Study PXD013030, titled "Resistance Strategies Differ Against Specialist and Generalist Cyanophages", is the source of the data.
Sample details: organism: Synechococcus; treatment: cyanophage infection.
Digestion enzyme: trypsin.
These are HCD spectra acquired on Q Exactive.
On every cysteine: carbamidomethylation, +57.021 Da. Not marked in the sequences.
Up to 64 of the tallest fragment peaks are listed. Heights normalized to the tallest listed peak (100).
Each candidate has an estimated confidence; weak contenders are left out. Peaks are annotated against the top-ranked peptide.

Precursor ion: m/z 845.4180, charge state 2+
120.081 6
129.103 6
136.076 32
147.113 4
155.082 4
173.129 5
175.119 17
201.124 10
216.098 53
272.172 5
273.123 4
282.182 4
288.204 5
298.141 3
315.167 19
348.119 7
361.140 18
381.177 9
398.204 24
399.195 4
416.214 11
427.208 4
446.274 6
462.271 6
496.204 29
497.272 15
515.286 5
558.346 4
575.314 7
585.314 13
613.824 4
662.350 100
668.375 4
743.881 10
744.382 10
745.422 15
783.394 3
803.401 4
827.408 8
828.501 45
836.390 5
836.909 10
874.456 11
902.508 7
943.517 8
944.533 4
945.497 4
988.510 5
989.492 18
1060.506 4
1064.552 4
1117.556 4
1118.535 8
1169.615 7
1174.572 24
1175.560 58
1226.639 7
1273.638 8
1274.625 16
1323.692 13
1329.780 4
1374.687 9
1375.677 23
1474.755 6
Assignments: y1 at 175.119, y2 at 288.204, y4 at 446.274, y5 at 575.314, y7 at 745.422, y9 at 989.492, y10 at 1118.535, y11 at 1175.560, y12 at 1274.625, y13 at 1375.677, y14 at 1474.755, b2 at 216.098, b3 at 315.167, b4 at 416.214, b5 at 515.286, b3-NH3 at 298.141, b4-H2O at 398.204, b5-H2O at 497.272, prec-NH3 2+ at 836.909, VT-CO internal at 173.129, VT internal at 201.124
Sequence: SQVTVGEN[+0.9840]EGIESALR
Assignment confidence: 98%
Formula: C69H116N20O29 | Calculated mass: 1688.8217 Da | Error: -0.2 ppm | Measured neutral mass: 1688.821 Da | Residues whose order the peaks leave open: S1-Q2, N8-E9, G10-I11, S13-A14